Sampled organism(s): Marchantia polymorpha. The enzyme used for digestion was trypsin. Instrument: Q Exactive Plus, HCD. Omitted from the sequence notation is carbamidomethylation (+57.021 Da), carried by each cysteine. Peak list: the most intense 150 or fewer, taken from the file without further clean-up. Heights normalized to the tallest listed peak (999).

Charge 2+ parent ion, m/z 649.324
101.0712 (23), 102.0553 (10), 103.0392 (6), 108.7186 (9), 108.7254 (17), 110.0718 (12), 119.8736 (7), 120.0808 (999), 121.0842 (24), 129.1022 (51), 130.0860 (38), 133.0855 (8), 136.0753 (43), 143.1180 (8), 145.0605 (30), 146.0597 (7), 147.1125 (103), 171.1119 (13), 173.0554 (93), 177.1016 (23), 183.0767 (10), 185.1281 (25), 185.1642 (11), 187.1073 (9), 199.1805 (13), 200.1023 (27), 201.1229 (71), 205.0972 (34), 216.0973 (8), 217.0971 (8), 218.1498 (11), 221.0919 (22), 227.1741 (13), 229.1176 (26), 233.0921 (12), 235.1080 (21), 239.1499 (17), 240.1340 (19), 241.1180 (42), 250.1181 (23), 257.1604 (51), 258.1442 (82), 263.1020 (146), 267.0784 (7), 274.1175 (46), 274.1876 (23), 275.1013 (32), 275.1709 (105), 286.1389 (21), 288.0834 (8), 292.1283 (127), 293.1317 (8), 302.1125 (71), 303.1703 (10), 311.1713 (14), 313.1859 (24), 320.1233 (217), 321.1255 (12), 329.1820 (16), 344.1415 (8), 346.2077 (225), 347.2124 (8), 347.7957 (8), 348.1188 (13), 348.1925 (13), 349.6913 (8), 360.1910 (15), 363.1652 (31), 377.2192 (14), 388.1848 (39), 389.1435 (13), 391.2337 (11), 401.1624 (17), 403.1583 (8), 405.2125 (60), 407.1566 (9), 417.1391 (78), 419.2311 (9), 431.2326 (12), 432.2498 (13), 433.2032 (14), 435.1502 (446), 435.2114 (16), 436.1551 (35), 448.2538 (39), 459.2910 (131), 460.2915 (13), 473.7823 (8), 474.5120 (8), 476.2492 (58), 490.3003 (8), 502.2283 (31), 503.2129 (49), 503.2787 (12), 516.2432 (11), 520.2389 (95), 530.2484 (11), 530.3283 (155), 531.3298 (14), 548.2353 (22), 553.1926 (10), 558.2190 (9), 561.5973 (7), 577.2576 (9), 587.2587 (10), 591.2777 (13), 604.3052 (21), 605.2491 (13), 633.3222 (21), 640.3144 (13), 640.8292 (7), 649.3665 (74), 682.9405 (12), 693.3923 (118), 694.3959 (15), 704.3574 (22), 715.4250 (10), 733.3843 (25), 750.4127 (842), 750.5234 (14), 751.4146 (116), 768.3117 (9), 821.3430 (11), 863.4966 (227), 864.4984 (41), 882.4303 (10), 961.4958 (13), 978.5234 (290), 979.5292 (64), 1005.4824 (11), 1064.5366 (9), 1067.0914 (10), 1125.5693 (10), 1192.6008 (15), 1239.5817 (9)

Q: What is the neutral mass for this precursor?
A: In daltons, 1296.633, from (m/z − 1.00728) × 2.

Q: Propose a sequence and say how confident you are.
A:
1) DGFDIGYALAQK (prob. 0.99)

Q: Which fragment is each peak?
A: Q immonium = 101.0712, F immonium = 120.0808, F immonium isotope = 121.0842, y1-H2O+ = 129.1022, y1-NH3+ = 130.0860, Y immonium = 136.0753, internal IG-CO = 143.1180, a2+ = 145.0605, y1+ = 147.1125, internal IG = 171.1119, b2+ = 173.0554, internal GF-CO = 177.1016, internal AL = 185.1281, internal AQ = 200.1023, internal DI-CO = 201.1229, internal GF = 205.0972, internal GY = 221.0919, internal DI = 229.1176, internal YA = 235.1080, y2-H2O+ = 257.1604, y2-NH3+ = 258.1442, internal FD = 263.1020, y2+ = 275.1709, internal DIG = 286.1389, a3+ = 292.1283, a3+ isotope = 293.1317, b3-H2O+ = 302.1125, internal LAQ = 313.1859, b3+ = 320.1233, b3+ isotope = 321.1255, y3-NH3+ = 329.1820, y3+ = 346.2077, y3+ isotope = 347.2124, internal YAL = 348.1925, internal IGYA = 405.2125, a4+ = 407.1566, b4-H2O+ = 417.1391, internal YALA = 419.2311, y8++ = 432.2498, b4+ = 435.1502, b4+ isotope = 436.1551, y4+ = 459.2910, y4+ isotope = 460.2915, a5+ = 520.2389, y5+ = 530.3283, y5+ isotope = 531.3298, b5+ = 548.2353, a6+ = 577.2576, b6+ = 605.2491, precursor-H2O++ = 640.3144, y6+ = 693.3923, y6+ isotope = 694.3959, y7-NH3+ = 733.3843, y7+ = 750.4127, y7+ isotope = 751.4146, b7+ = 768.3117, b8-H2O+ = 821.3430, y8+ = 863.4966, y8+ isotope = 864.4984, y9-NH3+ = 961.4958, y9+ = 978.5234, y9+ isotope = 979.5292

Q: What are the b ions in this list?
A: b2, b3, b4, b5, b6 and b7.